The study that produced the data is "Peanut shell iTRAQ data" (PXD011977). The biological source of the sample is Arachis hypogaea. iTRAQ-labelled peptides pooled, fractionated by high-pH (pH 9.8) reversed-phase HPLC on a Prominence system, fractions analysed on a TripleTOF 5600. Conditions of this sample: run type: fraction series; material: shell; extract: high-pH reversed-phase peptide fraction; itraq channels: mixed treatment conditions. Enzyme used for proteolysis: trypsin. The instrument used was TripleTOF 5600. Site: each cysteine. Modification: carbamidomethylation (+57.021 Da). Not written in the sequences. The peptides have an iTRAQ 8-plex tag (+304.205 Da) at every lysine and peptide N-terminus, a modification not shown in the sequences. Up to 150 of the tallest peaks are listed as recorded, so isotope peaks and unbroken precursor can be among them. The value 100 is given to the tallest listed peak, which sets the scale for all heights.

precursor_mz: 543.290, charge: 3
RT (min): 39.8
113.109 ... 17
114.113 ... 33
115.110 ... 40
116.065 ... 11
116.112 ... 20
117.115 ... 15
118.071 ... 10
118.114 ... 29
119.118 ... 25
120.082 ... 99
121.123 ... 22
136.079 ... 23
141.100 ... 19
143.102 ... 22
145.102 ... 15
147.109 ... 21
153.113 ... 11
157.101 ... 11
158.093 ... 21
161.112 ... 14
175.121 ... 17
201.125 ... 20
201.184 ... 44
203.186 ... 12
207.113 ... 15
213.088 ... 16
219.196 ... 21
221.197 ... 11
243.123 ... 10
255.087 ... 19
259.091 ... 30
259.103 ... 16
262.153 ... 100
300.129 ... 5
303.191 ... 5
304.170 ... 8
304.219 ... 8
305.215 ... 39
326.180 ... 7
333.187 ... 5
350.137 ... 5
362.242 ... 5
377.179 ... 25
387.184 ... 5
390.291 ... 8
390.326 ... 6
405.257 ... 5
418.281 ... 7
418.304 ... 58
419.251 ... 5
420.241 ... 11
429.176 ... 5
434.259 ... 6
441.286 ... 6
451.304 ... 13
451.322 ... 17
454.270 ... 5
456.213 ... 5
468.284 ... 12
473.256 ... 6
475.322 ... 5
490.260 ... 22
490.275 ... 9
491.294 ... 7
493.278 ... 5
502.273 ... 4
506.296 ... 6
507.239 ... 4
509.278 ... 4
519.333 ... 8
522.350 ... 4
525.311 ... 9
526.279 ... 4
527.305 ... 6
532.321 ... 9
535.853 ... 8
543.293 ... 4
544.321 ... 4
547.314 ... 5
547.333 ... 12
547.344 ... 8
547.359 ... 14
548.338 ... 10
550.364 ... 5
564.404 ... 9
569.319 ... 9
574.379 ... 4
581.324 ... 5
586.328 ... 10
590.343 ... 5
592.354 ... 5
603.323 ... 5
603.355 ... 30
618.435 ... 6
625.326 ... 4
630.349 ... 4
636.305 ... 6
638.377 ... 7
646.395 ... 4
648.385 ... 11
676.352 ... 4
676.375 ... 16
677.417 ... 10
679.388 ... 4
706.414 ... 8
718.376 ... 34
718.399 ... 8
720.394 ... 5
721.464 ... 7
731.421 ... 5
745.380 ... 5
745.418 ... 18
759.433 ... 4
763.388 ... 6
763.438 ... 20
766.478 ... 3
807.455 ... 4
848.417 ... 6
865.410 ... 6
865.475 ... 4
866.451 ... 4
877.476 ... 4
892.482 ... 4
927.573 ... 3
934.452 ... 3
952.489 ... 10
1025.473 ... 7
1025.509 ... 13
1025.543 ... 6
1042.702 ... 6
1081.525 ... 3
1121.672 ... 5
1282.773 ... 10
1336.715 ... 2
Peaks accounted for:
y(1) 175.121
y(2) 262.153
y(3) 377.179
y(4) 490.260
y(5) 603.355
y(6) 718.376
y(8) 952.489
y(9) 1081.525
b(1) 418.304
b(2) 547.344
b(3) 676.375
b(6) 1025.509
y(1)-NH3 158.093
y(5)-NH3 586.328
y(7)-NH3 848.417
y(8)-H2O 934.452
b(4)-H2O 745.418
b(5)-H2O 892.482
a(3) 648.385
p+++ 543.293
internal SFD 350.137
tag ion 305.215
tag reporter 113.109
tag reporter 114.113
tag reporter 115.110
tag reporter 116.112
tag reporter 117.115
tag reporter 118.114
tag reporter 119.118
Likeliest peptide: LEESFDLIN(+0.98)SR - almost certain, 99%
Modified residues: deamidation on N9; Elemental formula: C64[13C]7H114N17[15N]O25; Theoretical neutral mass: 1626.8408 Da; Share of listed intensity explained: 38%; Order taken from the database: S4-F5